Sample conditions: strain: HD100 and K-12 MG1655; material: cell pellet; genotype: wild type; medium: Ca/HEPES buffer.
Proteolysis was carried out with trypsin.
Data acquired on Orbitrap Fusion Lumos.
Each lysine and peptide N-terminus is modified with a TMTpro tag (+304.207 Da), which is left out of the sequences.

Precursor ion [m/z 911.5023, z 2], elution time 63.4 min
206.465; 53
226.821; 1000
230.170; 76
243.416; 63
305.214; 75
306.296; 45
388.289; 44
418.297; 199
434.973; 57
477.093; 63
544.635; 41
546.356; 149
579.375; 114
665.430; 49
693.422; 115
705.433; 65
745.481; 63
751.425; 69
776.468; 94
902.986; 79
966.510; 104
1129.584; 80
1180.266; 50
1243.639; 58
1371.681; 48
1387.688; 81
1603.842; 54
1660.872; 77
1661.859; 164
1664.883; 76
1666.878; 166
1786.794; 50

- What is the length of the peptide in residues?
  Peptide length = 10 residues.

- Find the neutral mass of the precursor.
  1820.990 Da, calculated as (m/z − 1.00728) × 2.

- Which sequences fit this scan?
  IQFYTNGDQK [very strong]

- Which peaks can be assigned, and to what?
  m/z 418.297: b(1)
m/z 546.356: b(2)
m/z 693.422: b(3)
m/z 579.375: y(2)
m/z 966.510: y(6)
m/z 1387.688: y(9)-NH3
m/z 1129.584: y(7)
m/z 902.986: parent-NH3++
m/z 305.214: cleaved tag
m/z 751.425: y(4)
m/z 665.430: a(3)
m/z 1371.681: b(9)

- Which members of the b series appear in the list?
  b1, b2, b3 and b9.

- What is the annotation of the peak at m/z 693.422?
  Identity of m/z 693.422: b(3) - the first 3 residues (IQF), charge 1+.

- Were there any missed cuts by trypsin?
  There are none.